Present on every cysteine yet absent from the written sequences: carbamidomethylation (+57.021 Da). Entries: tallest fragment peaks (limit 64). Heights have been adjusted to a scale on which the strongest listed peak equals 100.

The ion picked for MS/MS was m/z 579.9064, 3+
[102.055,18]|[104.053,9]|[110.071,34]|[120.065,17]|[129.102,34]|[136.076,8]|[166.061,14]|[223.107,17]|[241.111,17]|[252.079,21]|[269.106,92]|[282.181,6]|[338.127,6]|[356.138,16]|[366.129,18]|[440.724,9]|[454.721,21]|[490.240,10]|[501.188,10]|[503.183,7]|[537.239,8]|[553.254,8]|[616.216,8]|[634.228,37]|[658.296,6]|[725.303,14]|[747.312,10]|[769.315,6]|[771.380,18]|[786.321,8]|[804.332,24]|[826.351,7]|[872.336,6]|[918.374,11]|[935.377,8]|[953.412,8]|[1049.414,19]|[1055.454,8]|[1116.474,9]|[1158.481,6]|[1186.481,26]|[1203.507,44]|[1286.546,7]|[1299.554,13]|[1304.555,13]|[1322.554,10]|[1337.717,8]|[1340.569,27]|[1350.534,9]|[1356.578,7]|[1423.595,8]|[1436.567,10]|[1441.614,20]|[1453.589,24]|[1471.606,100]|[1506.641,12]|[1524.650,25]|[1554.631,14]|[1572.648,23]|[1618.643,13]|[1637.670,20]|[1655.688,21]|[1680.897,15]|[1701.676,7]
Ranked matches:
#1 MHSYDLGMNHLGDM[Oxidation]T 99%
Modifications: oxidation on M14; Formula: C71H108N20O25S3; Precursor error: +1.0 ppm; Explained intensity: 50%; Bond coverage: 12 of 14; Residues the ladder does not order: M1-H2, Y4-D5
Peak assignments: y1-H2O at 102.055 | M immonium at 104.053 | H immonium at 110.071 | y1 at 120.065 | Y immonium at 136.076 | a2 at 241.111 | b2 at 269.106 | b3-H2O at 338.127 | b3 at 356.138 | internal-SYD at 366.129 | b4-H2O at 501.188 | b5-H2O at 616.216 | b5 at 634.228 | b6 at 747.312 | b7-H2O at 786.321 | b7 at 804.332 | b8 at 935.377 | b9 at 1049.414 | a10 at 1158.481 | b10 at 1186.481 | b11 at 1299.554 | b12 at 1356.578 | b13-H2O at 1453.589 | b13 at 1471.606 | b14 at 1618.643

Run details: Conditions of this sample: organism: Homo sapiens infected with Mycobacterium bovis BCG; strain: THP-1; material: macrophage-like cells (PMA-differentiated); treatment: infection with BCG-GFP; extract: HLA class I-bound peptides (W6/32 immunoprecipitation); fraction: pooled even HPLC fractions. Measurement was carried out with no protease digestion. Spectra were acquired on Orbitrap Fusion Lumos.